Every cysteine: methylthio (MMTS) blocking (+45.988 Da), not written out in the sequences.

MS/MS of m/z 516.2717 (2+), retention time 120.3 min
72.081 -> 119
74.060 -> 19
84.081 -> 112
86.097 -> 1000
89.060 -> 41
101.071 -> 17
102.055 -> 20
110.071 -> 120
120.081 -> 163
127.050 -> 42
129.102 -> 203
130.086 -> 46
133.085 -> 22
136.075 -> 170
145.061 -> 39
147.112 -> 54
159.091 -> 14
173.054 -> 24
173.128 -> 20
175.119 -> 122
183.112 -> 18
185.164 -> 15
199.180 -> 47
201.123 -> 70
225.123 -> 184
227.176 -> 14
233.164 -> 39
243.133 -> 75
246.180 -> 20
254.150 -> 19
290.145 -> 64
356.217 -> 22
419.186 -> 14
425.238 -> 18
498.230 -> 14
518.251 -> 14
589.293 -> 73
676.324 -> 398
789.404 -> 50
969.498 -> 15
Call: [+42.0106]-SLISAVEDR
Estimated probability: 99%
Mods: acetylation on the N-terminus | Mass error: -0.6 ppm | Intensity explained: 66% | Bonds covered: 7 of 8 | From protein: Eisosome protein 1 (EIS1, Q05050) | Location: 2-10 | Taxon: Saccharomyces cerevisiae
Fragment ions: 175.119 -> y1, 290.145 -> y2, 419.186 -> y3, 518.251 -> y4, 589.293 -> y5, 676.324 -> y6, 789.404 -> y7, 243.133 -> b2, 356.217 -> b3, 225.123 -> b2-H2O, 425.238 -> b4-H2O, 102.055 -> a1, 173.128 -> internal-IS-CO, 183.112 -> internal-IS-H2O, 199.180 -> internal-LI-CO, 201.123 -> internal-IS, 227.176 -> internal-LI, 72.081 -> imm(V), 86.097 -> imm(L/I)

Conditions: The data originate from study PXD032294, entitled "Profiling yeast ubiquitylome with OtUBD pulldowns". The sample analysed here came from Saccharomyces cerevisiae. Sample conditions: material: whole cell lysate, affinity pulldown eluate; medium: YPD; time: mid-exponential phase. Protease: trypsin. Instrument for these spectra: Q Exactive.